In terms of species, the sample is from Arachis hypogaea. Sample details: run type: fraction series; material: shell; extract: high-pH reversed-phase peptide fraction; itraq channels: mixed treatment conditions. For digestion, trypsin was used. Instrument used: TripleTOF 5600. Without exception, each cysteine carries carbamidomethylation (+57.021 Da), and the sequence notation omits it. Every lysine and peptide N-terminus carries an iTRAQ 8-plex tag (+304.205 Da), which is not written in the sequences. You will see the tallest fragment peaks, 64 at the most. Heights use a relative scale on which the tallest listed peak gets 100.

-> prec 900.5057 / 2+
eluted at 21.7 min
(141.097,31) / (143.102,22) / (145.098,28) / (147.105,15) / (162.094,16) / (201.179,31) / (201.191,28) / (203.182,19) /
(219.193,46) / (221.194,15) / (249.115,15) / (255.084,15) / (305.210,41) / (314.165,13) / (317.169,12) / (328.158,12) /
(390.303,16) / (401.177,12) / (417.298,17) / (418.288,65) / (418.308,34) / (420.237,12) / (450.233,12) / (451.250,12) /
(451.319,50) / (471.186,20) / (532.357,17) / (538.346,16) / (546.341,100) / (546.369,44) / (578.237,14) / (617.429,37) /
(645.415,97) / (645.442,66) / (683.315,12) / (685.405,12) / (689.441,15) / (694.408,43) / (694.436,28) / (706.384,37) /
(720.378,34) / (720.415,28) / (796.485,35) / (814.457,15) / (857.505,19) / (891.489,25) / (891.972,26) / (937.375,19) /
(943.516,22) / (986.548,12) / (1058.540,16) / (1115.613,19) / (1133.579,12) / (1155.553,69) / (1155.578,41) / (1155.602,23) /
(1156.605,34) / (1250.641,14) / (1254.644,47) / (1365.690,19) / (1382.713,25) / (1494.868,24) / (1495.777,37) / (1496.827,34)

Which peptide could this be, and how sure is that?
LQVPDEEFSK [99%]

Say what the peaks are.
451.319: y(1), 538.346: y(2), 814.457: y(4), 943.516: y(5), 1058.540: y(6), 1155.578: y(7), 1254.644: y(8), 1382.713: y(9), 418.288: b(1), 645.415: b(3), 857.505: b(5), 986.548: b(6), 1365.690: y(9)-NH3, 390.303: a(1), 617.429: a(3), 891.489: prec-H2O^2, 305.210: intact tag

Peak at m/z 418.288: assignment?
The peak at m/z 418.288 is assigned to b(1), which represents the first residue (L), charge 1+.